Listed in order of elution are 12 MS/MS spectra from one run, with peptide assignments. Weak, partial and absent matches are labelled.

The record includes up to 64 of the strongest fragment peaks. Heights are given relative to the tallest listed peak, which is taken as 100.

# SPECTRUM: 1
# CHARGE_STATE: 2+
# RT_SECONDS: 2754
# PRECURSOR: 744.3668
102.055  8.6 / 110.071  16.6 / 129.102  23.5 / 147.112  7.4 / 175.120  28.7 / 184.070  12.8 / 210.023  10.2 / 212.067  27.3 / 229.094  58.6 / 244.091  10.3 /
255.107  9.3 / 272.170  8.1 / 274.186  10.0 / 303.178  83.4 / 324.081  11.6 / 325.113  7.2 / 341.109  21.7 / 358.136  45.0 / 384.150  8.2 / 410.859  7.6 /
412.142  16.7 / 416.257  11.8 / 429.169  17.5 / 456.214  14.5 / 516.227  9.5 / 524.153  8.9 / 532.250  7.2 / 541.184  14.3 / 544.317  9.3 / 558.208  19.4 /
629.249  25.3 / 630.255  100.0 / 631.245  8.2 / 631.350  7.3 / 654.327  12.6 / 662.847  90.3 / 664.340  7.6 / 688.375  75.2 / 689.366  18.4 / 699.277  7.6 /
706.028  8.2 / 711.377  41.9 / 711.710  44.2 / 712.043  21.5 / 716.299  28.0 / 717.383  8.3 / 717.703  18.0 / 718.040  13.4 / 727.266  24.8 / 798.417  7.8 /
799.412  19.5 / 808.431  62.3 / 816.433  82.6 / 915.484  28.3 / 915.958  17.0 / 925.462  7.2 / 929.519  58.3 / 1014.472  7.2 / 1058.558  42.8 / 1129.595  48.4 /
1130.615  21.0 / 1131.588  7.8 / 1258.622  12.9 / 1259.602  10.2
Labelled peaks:
y1 +R: 175.120
y2 +V: 274.186
y4 +AA: 416.257
y5 +Q: 544.317
y6 +S: 631.350
y7 +G: 688.375
y8 +Q: 816.433
y9 +I: 929.519
y10 +E: 1058.558
y11 +A: 1129.595
y12 +E: 1258.622
b2 +NN: 229.094
b3 +E: 358.136
b4 +A: 429.169
b5 +E: 558.208
y8-H2O: 798.417
y8-NH3: 799.412
b2-NH3: 212.067
b3-NH3: 341.109
b4-NH3: 412.142
b5-NH3: 541.184
internal-NE: 244.091
immonium E: 102.055
Proposed peptide: NNEAEIQGSQAAVR at M+1
Posterior probability: 99%
Calculated monoisotopic mass: 1485.7172 Da | Intensity explained: 42% | Backbone bonds with an ion: 11 of 13

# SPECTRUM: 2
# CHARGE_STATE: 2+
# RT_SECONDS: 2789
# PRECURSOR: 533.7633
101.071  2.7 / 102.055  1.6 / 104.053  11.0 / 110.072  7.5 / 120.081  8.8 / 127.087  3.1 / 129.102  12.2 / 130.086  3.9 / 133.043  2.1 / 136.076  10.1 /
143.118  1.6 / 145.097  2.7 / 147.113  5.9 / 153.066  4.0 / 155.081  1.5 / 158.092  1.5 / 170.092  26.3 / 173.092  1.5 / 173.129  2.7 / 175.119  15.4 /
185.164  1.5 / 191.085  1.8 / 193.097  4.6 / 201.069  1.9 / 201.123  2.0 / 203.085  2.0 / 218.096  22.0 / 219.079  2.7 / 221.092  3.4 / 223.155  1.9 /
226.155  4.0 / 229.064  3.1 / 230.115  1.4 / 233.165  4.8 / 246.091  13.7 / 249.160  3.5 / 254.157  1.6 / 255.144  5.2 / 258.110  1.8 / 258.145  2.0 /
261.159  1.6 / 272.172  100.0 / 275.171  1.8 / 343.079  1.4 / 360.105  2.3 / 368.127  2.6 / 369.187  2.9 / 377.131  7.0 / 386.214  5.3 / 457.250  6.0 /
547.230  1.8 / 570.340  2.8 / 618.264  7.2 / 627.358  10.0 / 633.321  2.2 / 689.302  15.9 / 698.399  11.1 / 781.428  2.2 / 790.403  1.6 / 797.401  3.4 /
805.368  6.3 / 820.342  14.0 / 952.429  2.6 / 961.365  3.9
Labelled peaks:
y1 +R: 175.119
y3 +PN: 386.214
y4 +A: 457.250
y5 +L: 570.340
y6 +G: 627.358
y7 +A: 698.399
b2 +GY: 221.092
b3 +M[Oxidation]: 368.127
y1-NH3: 158.092
y3-NH3: 369.187
y8-CH4SO: 781.428
b2-H2O: 203.085
a2: 193.097
immonium M: 104.053
immonium Y: 136.076
Proposed peptide: GYM[Oxidation]AGLAPNR at M+1
Posterior probability: 95%
Calculated monoisotopic mass: 1064.5073 Da | Intensity explained: 21% | Backbone bonds with an ion: 7 of 9 | From protein: glutamine--fructose-6-phosphate transaminase (isomerizing) (DPMN_029945, A0A9D4RHL1)

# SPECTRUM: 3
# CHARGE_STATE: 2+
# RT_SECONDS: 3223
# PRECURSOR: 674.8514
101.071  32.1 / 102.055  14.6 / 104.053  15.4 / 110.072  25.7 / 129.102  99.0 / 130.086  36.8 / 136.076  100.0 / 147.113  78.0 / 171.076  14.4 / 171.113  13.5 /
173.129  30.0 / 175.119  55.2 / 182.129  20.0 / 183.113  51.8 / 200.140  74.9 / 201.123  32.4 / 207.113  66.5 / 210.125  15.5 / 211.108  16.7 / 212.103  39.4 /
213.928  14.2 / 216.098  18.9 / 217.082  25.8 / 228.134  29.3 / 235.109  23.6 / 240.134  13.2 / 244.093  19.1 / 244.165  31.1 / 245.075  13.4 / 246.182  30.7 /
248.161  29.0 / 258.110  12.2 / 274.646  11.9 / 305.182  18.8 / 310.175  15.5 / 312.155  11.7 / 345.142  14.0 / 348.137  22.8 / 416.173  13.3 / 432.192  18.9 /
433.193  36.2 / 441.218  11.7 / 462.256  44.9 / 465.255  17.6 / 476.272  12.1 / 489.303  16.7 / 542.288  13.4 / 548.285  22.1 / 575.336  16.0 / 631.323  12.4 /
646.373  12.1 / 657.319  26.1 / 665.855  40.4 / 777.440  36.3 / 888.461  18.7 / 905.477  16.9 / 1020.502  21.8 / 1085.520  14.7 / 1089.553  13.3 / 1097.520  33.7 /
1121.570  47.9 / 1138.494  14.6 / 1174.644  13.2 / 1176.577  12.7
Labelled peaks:
y1 +K: 147.113
y2 +V: 246.182
y4 +SE: 462.256
y5 +I: 575.336
y7 +TT: 777.440
y10 +TDQ: 1121.570
b2 +QV: 228.134
y1-H2O: 129.102
y1-NH3: 130.086
y8-NH3: 888.461
b2-H2O: 210.125
b2-NH3: 211.108
b3-NH3: 312.155
b10-H2O: 1085.520
a1: 101.071
a2: 200.140
prec-H2O 2+: 665.855
internal-TDQ: 345.142
immonium E: 102.055
Proposed peptide: QVTDQTTISEVK
Posterior probability: 99%
Calculated monoisotopic mass: 1347.6882 Da | Intensity explained: 39% | Backbone bonds with an ion: 6 of 11 | From protein: very-long-chain enoyl-CoA reductase (DPMN_174952, A0A9D4E6Y3)

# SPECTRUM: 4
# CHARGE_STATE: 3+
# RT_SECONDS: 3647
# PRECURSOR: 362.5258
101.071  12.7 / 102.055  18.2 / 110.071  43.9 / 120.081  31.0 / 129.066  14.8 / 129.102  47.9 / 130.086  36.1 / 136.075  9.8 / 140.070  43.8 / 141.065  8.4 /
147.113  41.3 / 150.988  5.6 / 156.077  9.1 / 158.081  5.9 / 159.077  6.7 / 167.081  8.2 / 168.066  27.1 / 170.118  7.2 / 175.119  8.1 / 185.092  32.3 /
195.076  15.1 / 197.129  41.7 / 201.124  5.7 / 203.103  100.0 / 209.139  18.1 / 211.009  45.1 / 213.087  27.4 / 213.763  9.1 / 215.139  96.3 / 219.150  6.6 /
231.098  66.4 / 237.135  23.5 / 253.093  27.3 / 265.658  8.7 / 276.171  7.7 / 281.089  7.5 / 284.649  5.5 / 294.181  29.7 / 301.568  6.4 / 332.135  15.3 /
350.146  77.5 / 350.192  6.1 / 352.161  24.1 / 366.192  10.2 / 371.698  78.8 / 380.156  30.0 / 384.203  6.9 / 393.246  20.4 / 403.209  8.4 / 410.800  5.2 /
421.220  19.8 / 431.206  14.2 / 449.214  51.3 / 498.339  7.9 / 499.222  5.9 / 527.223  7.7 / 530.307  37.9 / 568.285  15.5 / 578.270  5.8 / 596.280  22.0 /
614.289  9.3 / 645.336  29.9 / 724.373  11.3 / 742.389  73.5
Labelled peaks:
y1 +K: 147.113
y2 +F: 294.181
y3 +V: 393.246
y3 2+: 197.129
y4 +H: 530.307
y4 2+: 265.658
y5 +D: 645.336
y6 +P: 742.389
y6 2+: 371.698
b2 +TE: 231.098
y1-H2O: 129.102
y1-NH3: 130.086
y2-H2O: 276.171
y6-H2O: 724.373
b2-H2O: 213.087
a2: 203.103
internal-HV-CO: 209.139
internal-HV: 237.135
internal-DH: 253.093
internal-PDH: 350.146
internal-DHV: 352.161
internal-HVF: 384.203
internal-PDHV: 449.214
internal-PDHVF: 596.280
immonium E: 102.055
immonium H: 110.071
immonium F: 120.081
Proposed peptide: TEIPDHVFK
Posterior probability: 99%
Calculated monoisotopic mass: 1084.5553 Da | Intensity explained: 64% | Backbone bonds with an ion: 7 of 8 | From protein: Glutathione S-transferase omega (DPMN_173257, A0A9D4E335)

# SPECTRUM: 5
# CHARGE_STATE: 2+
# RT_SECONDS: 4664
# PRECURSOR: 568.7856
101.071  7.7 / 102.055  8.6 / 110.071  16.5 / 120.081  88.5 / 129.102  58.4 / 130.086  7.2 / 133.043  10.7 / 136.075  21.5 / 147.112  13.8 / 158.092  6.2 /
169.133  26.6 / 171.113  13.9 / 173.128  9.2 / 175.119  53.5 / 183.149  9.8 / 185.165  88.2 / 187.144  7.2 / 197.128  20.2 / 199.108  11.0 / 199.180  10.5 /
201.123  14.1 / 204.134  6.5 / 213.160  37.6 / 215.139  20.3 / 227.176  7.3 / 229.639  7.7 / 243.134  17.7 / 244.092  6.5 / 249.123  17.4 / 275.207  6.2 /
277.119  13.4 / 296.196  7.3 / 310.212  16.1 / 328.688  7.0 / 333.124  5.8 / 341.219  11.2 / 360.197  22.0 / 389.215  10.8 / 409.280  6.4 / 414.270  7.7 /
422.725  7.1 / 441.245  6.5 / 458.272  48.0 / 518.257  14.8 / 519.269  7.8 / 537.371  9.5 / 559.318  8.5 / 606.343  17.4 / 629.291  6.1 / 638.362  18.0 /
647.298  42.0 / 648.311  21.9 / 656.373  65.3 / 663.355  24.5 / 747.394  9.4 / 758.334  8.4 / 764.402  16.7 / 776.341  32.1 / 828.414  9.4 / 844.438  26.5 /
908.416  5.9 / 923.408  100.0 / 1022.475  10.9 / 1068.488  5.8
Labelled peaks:
y1 +R: 175.119
y3 +VD: 389.215
y4 +E: 518.257
y5 +E: 647.298
y6 +E: 776.341
y7 +F: 923.408
y8 +V: 1022.475
b2 +LV: 213.160
y1-NH3: 158.092
y5-H2O: 629.291
y6-H2O: 758.334
b7-H2O: 828.414
a2: 185.165
internal-FE-CO: 249.123
internal-FE: 277.119
immonium E: 102.055
immonium F: 120.081
Proposed peptide: LVFEEEVDR at M+1
Posterior probability: 99%
Calculated monoisotopic mass: 1134.5557 Da | Intensity explained: 43% | Backbone bonds with an ion: 7 of 8 | From protein: Uncharacterized protein (DPMN_185543, A0A9D4I8T6)

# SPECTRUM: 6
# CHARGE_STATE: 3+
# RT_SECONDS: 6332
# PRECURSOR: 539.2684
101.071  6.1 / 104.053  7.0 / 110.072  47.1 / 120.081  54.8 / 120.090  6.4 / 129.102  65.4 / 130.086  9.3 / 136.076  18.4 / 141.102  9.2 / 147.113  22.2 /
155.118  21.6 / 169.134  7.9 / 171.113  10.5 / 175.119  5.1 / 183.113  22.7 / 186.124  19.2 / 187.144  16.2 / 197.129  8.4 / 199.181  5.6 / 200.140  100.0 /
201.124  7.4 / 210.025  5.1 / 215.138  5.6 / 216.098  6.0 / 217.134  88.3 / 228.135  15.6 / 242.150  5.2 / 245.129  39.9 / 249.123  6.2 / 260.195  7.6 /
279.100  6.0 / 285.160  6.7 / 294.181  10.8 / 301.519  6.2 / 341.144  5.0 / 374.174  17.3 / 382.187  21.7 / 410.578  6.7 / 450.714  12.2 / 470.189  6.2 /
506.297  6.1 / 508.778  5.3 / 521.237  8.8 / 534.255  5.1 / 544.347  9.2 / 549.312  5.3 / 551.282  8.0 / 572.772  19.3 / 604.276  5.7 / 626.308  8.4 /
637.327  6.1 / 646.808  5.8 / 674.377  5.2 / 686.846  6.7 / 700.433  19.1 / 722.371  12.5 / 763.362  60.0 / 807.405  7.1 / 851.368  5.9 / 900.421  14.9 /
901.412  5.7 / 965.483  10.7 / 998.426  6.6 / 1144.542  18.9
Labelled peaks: nothing assigned
Proposed peptide: unidentified

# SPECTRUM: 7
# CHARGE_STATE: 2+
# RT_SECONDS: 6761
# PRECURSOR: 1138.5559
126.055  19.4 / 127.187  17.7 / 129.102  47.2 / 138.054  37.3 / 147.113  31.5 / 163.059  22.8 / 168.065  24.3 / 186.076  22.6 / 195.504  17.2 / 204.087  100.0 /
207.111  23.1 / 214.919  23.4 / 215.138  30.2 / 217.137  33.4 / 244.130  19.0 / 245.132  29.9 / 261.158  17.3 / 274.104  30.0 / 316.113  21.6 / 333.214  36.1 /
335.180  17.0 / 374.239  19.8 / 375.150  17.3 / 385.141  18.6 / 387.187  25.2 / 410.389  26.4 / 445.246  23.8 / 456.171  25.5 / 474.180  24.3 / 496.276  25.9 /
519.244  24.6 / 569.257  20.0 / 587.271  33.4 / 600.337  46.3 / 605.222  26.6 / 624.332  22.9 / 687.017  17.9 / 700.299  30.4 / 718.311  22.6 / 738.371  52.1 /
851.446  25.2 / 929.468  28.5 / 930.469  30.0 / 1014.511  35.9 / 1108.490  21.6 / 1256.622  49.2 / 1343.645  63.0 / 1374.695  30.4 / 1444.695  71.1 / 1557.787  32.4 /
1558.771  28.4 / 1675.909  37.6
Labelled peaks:
y1 +K: 147.113
y3 +SV: 333.214
y4 +Y: 496.276
y5 +Q: 624.332
y6 +N: 738.371
y7 +L: 851.446
y8 +Y: 1014.511
y11 +GNA: 1256.622
y12 +S: 1343.645
y13 +T: 1444.695
y14 +L: 1557.787
b2 +ML: 245.132
b7: 718.311
y1-H2O: 129.102
b7-H2O: 700.299
a2: 217.137
internal-TGD: 274.104
internal-DEA: 316.113
internal-LTGD: 387.187
Proposed peptide: MLTGDEALTSGNAYLNQYSVK at M+1
Posterior probability: 99%
Calculated monoisotopic mass: 2274.0838 Da | Intensity explained: 43% | Backbone bonds with an ion: 12 of 20 | From protein: ABC transporter domain-containing protein (DPMN_120405, A0A9D4GN83)

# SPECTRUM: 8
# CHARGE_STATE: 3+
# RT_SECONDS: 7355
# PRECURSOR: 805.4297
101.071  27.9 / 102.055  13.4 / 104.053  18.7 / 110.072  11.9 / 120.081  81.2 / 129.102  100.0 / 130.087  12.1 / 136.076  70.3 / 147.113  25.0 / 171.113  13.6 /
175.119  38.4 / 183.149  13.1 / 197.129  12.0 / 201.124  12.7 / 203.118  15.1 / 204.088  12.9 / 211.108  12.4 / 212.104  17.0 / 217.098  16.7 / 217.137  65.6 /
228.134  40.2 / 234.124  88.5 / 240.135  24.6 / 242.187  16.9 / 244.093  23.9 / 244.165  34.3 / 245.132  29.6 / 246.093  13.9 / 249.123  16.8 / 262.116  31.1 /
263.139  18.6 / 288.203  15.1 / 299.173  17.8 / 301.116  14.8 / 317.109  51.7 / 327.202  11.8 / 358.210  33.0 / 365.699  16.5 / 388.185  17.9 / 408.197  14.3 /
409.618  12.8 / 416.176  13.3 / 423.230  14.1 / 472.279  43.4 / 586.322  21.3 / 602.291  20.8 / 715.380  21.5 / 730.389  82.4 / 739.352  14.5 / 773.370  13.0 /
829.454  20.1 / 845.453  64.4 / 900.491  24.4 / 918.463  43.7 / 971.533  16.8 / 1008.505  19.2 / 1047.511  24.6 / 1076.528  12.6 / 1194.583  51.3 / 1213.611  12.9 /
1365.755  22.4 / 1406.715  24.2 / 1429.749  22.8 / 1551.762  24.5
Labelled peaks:
y1 +R: 175.119
y6: 730.389
y6 2+: 365.699
y7 +V: 829.454
y8 +A: 900.491
y9 +A: 971.533
y13: 1429.749
y13 2+: 715.380
y13-CH4SO: 1365.755
immonium Q: 101.071
immonium M: 104.053
Proposed peptide: GSQGDISVLKPTLM[Oxidation]AAVPVIMDR
Posterior probability: 90%
Calculated monoisotopic mass: 2413.2709 Da | Intensity explained: 18% | Backbone bonds with an ion: 6 of 22

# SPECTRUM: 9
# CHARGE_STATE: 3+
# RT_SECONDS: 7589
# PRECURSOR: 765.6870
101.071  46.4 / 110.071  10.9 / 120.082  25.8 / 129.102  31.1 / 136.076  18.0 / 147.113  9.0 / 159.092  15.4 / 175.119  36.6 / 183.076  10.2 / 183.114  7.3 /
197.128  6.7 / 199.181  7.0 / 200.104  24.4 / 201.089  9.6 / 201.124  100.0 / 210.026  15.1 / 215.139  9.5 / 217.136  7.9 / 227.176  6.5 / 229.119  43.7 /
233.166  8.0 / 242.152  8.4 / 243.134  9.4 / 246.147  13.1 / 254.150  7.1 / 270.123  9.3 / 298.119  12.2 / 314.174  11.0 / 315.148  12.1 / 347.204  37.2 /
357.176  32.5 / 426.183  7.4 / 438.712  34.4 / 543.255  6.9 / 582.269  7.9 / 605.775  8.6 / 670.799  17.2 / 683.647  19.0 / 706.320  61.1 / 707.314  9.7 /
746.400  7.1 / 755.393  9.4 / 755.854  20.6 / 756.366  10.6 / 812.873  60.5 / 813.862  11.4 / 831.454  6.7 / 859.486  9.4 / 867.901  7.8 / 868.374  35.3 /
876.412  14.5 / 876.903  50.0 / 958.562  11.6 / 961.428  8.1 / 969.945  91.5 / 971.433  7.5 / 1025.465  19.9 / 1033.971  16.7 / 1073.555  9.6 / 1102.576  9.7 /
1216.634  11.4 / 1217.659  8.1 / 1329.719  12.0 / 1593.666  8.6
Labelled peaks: nothing assigned
Proposed peptide: no peptide assigned

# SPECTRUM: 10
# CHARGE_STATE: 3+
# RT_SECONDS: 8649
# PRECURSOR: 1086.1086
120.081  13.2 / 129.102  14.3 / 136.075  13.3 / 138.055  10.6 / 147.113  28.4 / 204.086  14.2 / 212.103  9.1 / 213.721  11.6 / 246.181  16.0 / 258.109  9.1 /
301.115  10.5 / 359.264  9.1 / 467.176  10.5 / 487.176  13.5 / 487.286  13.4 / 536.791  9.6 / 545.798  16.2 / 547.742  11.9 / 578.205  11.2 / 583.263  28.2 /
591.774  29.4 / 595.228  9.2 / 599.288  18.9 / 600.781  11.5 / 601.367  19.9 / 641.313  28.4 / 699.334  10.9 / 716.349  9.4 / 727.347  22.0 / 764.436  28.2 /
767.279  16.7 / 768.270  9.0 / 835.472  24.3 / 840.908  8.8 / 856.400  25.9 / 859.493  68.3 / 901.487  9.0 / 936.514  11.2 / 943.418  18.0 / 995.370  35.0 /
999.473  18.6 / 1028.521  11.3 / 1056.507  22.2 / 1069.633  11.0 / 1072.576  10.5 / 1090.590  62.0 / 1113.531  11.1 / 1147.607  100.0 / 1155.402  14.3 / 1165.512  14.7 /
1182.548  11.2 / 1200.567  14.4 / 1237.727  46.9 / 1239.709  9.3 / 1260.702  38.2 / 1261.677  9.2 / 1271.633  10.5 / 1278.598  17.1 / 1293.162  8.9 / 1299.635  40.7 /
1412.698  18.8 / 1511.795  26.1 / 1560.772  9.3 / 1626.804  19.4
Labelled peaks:
y1 +K: 147.113
y3 +C[Carbamidomethyl]C[Carbamidomethyl]: 467.176
y4 +Q: 595.228
y6 +GD: 767.279
y8 +PM: 995.370
y9 +C[Carbamidomethyl]: 1155.402
y9 2+: 578.205
b9 2+: 547.742
b10 +A: 1165.512
b10 2+: 583.263
b11 +L: 1278.598
y1-H2O: 129.102
immonium F: 120.081
immonium Y: 136.075
Proposed peptide: C[Carbamidomethyl]TGYRPIMDALLTFSDEEC[Carbamidomethyl]PMGDQC[Carbamidomethyl]C[Carbamidomethyl]K at M+2
Posterior probability: 90%
Calculated monoisotopic mass: 3253.3317 Da | Intensity explained: 19% | Backbone bonds with an ion: 9 of 26 | From protein: FAD-binding PCMH-type domain-containing protein (DPMN_114627, A0A9D4QRX2)

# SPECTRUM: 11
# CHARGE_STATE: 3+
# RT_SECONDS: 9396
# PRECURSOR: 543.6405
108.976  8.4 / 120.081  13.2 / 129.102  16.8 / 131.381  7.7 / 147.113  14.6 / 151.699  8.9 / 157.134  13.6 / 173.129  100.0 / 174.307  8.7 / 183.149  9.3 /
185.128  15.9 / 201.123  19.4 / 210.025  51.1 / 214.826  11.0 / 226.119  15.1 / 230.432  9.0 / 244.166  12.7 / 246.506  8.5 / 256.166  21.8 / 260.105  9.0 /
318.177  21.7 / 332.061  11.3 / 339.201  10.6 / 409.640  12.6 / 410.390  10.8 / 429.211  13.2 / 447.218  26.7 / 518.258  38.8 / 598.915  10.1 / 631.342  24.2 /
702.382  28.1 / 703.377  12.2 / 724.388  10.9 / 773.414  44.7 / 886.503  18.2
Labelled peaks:
y1 +K: 147.113
y3 +GN: 318.177
y4 +E: 447.218
y5 +A: 518.258
y6 +L: 631.342
y7 +A: 702.382
y8 +A: 773.414
y9 +I: 886.503
b2 +SL: 201.123
y1-H2O: 129.102
y4-H2O: 429.211
a2: 173.129
internal-AL-CO: 157.134
internal-AL: 185.128
internal-IAA: 256.166
Proposed peptide: SLSALGNVIAALAEGNK at M+1
Posterior probability: 99%
Calculated monoisotopic mass: 1626.8941 Da | Intensity explained: 62% | Backbone bonds with an ion: 9 of 16 | From protein: Kinesin-like protein (DPMN_149554, A0A9D4FG70)

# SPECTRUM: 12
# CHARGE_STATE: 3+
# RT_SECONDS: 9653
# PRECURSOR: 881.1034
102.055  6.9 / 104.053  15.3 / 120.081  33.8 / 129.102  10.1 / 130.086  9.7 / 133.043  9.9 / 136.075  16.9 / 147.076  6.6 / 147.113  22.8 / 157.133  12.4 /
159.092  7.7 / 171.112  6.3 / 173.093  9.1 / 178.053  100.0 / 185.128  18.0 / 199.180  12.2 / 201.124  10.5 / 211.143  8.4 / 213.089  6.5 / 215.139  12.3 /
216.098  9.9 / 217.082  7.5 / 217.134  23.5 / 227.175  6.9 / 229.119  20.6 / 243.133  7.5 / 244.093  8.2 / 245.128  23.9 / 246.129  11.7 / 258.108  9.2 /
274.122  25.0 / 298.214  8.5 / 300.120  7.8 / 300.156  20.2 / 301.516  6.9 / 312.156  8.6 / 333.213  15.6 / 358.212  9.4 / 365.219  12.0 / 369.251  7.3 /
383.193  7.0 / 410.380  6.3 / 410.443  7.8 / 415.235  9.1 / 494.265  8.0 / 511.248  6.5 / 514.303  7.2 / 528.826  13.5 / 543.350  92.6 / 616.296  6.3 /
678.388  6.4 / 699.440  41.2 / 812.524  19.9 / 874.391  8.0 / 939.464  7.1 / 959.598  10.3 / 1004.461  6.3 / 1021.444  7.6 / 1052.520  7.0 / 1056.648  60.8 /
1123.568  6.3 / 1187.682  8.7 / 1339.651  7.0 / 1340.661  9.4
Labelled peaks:
y1 +K: 147.113
y3 +FA: 365.219
y4 +E: 494.265
y6 +AL: 678.388
y8 +NM[Oxidation]: 939.464
y10 +AL: 1123.568
y12 +SE: 1339.651
b2 +EL: 243.133
y1-H2O: 129.102
y1-NH3: 130.086
y2-NH3: 201.124
b3-H2O: 312.156
b4-H2O: 383.193
b5-H2O: 511.248
a1: 102.055
a2: 215.139
immonium M: 104.053
immonium F: 120.081
y12 13C: 1340.661
Proposed peptide: ELSAQATGSNTGALSEALNM[Oxidation]ALEFAK at M+1
Posterior probability: 85%
Calculated monoisotopic mass: 2639.2749 Da | Intensity explained: 22% | Backbone bonds with an ion: 8 of 25 | From protein: Alanine--tRNA ligase (DPMN_169393, A0A9D4DV47)

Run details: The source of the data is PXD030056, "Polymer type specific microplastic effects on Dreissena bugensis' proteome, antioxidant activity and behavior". This sample is of Dreissena rostriformis bugensis origin. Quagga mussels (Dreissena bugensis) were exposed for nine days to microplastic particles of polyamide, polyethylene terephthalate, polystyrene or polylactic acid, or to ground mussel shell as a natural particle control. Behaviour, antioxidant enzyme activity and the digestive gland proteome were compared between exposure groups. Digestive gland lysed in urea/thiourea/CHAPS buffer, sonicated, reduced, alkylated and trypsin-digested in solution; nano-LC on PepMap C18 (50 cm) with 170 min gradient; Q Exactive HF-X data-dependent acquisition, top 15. Sample details: material: digestive gland. Protease for the digest: trypsin. The instrument in this experiment was Q Exactive HF-X.